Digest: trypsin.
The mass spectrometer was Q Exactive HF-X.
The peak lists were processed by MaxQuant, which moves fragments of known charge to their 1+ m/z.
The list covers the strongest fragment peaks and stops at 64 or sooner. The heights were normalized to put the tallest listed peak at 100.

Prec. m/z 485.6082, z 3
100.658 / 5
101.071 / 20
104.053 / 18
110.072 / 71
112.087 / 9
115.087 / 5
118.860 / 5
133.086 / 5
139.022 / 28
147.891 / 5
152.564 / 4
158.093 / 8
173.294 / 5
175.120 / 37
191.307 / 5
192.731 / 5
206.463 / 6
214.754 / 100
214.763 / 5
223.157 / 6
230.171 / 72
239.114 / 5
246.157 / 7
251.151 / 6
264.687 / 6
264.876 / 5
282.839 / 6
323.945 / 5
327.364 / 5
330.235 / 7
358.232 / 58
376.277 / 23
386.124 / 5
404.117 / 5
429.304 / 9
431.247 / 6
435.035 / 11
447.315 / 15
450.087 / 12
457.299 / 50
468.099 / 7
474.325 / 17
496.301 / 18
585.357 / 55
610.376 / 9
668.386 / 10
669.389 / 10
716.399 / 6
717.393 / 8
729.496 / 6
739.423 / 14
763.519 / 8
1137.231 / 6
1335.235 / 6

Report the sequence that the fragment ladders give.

The neutral mass of the precursor (m/z 485.6082, 3+) is 1453.803 Da.

y series read C-terminus first; origin at water plus a proton (19.018):
y1 175.120: +156.102 = R
y2 246.157: +71.037 = A
y4 496.301: +250.144 = possibly H + L/I
y6 668.386: +172.085 = possibly A + T
y7 739.423: +71.037 = A
Beyond the last y ion, up to the whole peptide (MH+): 715.39 = a stretch that the mass alone does not identify

Reading the b ions from the N-terminus, with a proton (1.007) as the start:
b1 358.232: +357.225 = Q with the terminal +229.16
b2 457.299: +99.067 = V
b3 585.357: +128.058 = Q
b4 716.399: +131.042 = M

The steps fix [+229.1629]-QVQMA(172.085 Da)(250.144 Da)AR, where a mass stands for residues that they leave open.

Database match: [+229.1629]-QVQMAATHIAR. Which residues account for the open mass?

AT weighs 172.085, for the gap of 172.085.
HI weighs 250.143, for the gap of 250.144.
The whole peptide comes to 1453.803 Da, against 1453.803 measured.

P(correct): 99%
Fragment matches: imm Q at 101.071, imm M at 104.053, imm H at 110.072, imm R-NH3 at 112.087, y1-NH3 at 158.093, y1 at 175.120, int. HI-CO at 223.157, intact tag at 230.171, int. TH at 239.114, y2 at 246.157, int. HI at 251.151, a1 at 330.235, b1 at 358.232, a2 at 429.304, b2 at 457.299, y4 at 496.301, b3 at 585.357, y6 at 668.386, b4 at 716.399, y7 at 739.423